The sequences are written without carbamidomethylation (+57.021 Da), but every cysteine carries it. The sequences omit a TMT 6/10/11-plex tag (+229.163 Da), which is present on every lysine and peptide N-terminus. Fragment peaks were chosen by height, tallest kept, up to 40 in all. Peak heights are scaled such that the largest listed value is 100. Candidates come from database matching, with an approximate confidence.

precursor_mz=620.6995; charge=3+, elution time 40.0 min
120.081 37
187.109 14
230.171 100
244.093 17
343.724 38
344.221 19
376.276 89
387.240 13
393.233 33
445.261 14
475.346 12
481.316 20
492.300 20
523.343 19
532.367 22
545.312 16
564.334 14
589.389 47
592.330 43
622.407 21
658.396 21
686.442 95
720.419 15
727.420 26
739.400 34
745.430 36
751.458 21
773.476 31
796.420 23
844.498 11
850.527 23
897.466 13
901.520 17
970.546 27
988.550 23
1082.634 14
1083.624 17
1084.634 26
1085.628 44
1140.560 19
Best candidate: VESISVGSVSPGGVK, probability 99%
Mods: only the fixed ones; Molecular formula: C76[13C]8H144N18[15N]2O26; Calculated mass: 1859.0770 Da; Mass error: -0.2 ppm; Share of listed intensity explained: 56%; Cleavages seen: 12 of 14; Order not shown by the fragments: V1-S3
Fragment ions:
- internal-SV, 187.109
- cleaved tag, 230.171
- y5²⁺, 343.724
- y1, 376.276
- y6²⁺, 387.240
- y2, 475.346
- y3, 532.367
- b3, 545.312
- y4, 589.389
- b4, 658.396
- y5, 686.442
- b5-H2O, 727.420
- b5, 745.430
- y6, 773.476
- b6, 844.498
- b7, 901.520
- b8-H2O, 970.546
- b8, 988.550

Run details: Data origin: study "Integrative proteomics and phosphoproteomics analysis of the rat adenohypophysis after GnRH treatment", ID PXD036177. Species sampled: Rattus norvegicus. Experimental condition: material: adenohypophysis; multiplexed conditions: negative control and GnRH (gonadorelin) treated. The protease used was trypsin. The mass spectrometer used was Q Exactive HF, with HCD as the fragmentation method.